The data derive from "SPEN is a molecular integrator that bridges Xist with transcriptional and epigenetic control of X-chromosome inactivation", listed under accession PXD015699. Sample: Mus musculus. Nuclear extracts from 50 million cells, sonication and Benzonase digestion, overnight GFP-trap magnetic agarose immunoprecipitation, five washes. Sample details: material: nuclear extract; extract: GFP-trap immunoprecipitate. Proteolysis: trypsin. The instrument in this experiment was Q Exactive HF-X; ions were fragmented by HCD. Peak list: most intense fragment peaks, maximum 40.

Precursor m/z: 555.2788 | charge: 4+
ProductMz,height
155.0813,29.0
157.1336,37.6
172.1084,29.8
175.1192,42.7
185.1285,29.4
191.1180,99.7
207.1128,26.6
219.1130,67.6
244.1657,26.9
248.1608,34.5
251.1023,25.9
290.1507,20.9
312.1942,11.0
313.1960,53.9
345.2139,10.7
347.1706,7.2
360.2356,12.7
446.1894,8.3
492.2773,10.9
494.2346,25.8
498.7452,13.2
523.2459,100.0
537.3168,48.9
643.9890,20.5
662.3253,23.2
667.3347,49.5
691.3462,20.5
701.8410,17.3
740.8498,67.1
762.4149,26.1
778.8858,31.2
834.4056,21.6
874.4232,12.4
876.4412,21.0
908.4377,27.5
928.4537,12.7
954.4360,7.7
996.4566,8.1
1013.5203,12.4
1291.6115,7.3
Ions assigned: 248.1608 = y2 +TK, 876.4412 = y8, 778.8858 = y14++, 908.4377 = y16++ +MQ, 667.3347 = y18+++ +AL, 219.1130 = b2 +FA, 290.1507 = b3 +A, 701.8410 = y13-NH3++, 834.4056 = y15-NH3++, 191.1180 = a2
Suggested sequence: FAALMQHQATDKDQAGKETK
Confidence in the match: highly likely
Other possibilities: none
Modified residues: none
Elemental formula: C94H152N28O32S
Calculated monoisotopic mass: 2217.0848 Da
Error: +0.6 ppm
Matched intensity: 34%
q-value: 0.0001
Source protein: Lariat debranching enzyme (Dbr1, Q923B1)
Protein positions: 231-250
Organism: Mus musculus
Neutral mass: 2217.086 Da